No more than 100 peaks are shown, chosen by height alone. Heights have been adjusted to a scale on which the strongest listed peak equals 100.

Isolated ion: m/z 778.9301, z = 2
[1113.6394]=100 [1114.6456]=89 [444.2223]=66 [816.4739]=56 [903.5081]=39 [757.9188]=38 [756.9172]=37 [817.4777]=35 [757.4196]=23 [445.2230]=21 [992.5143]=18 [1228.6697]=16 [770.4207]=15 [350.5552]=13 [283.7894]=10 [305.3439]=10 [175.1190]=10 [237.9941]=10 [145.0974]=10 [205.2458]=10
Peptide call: TARDPISPPGPPVPR
Match confidence: high
Modifications: none; Elemental formula: C69H113N21O20; Theoretical neutral mass: 1555.8471 Da; Precursor mass error: -0.9 ppm; Bonds covered: 6 of 14; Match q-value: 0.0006; From protein: Titin (Ttn, A2ASS6); Stretches of unproven order: T1-R3, P5-I6, P8-G10, P11-P14
Annotation:
| m/z | ion |
|---|---|
| 145.0974 | a2 |
| 175.1190 | y1 |
| 444.2223 | b4 |
| 445.2230 | b4 isotope |
| 770.4207 | precursor-NH3++ |
| 816.4739 | y8 |
| 817.4777 | y8 isotope |
| 903.5081 | y9 |
| 992.5143 | b10 |
| 1113.6394 | y11 |
| 1114.6456 | y11 isotope |
| 1228.6697 | y12 |

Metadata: Organism(s): Mus musculus. Conditions of this sample: material: soleus muscle fiber sarcoplasm, laser-microdissected; extract: tryptic digest. The protease used was trypsin. Source instrument: Q Exactive.